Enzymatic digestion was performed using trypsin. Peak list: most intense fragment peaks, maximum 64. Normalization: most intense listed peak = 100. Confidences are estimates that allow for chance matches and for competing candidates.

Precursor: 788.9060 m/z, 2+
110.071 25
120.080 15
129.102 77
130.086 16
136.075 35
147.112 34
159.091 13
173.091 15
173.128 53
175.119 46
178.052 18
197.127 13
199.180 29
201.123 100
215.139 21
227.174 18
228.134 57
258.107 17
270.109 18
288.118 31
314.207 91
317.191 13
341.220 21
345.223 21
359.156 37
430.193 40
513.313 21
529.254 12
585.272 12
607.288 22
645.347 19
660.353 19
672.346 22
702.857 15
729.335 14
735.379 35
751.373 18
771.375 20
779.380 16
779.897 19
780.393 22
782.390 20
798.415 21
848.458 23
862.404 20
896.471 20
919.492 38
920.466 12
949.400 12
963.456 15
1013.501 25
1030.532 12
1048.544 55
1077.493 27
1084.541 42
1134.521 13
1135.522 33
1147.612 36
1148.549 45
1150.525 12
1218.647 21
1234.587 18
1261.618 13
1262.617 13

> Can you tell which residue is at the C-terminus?
It is arginine (R).

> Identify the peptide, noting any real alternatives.
TTLIANTSN[+0.9840]M[+15.9949]PVAAR, probability 0.95

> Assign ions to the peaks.
175.119 [y1 +R] | 317.191 [y3 +AA] | 513.313 [y5 +PV] | 660.353 [y6 +M[+15.9949]] | 862.404 [y8 +SN[+0.9840]] | 963.456 [y9 +T] | 1077.493 [y10 +N] | 1148.549 [y11 +A] | 1261.618 [y12 +I] | 1013.501 [y10-64] | 1084.541 [y11-64] | 779.897 [prec-18^2] | 780.393 [prec-17^2] | 1262.617 [y12 M+1]

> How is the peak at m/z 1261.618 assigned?
m/z 1261.618 is y12: the last 12 residues (IANTSNMPVAAR), charge 1+.